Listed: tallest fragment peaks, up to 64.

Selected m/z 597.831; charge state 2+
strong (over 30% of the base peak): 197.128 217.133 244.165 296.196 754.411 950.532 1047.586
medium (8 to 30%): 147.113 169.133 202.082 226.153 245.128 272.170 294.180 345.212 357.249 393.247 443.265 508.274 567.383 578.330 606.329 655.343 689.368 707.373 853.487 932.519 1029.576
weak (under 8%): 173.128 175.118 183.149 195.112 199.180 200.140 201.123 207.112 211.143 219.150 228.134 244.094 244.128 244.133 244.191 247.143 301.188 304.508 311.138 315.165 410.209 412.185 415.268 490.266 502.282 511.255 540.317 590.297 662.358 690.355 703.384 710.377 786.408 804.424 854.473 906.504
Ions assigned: 147.113 y1, 244.165 y2, 345.212 y3, 508.274 y4, 655.343 y5, 754.411 y6, 853.487 y7, 950.532 y8, 1047.586 y9, 245.128 b2, 540.317 b5, 226.153 y2-H2O, 490.266 y4-H2O, 932.519 y8-H2O, 1029.576 y9-H2O, 217.133 a2, 169.133 int(PV-CO), 195.112 int(PP), 197.128 int(PV), 219.150 int(VF-CO), 247.143 int(VF), 294.180 int(PPV), 296.196 int(PVV), 311.138 int(FY), 393.247 int(PPVV), 410.209 int(VFY), 412.185 int(FYT), 443.265 int(PVVF), 511.255 int(VFYT), 606.329 int(PVVFY), 703.384 int(PPVVFY), 707.373 int(PVVFYT)
Putative IDs:
- FPPVVFYTPK	secure, 99%
Modifications: none | Theoretical neutral mass: 1193.6485 Da | Matched intensity: 76% | Bond coverage: 9 of 9 | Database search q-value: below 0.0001 | Protein: Pre-mRNA-processing-splicing factor 8 (PRPF8, Q6P2Q9)

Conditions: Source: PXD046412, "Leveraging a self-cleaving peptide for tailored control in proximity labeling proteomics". Source organism: Homo sapiens. Recorded for this sample: material: cells; extract: streptavidin pull-down of biotinylated proteins. Proteolysis was carried out with trypsin. The spectra were recorded on Q Exactive HF. Processing: isotope clusters collapsed and converted to charge 1; other peaks left as measured.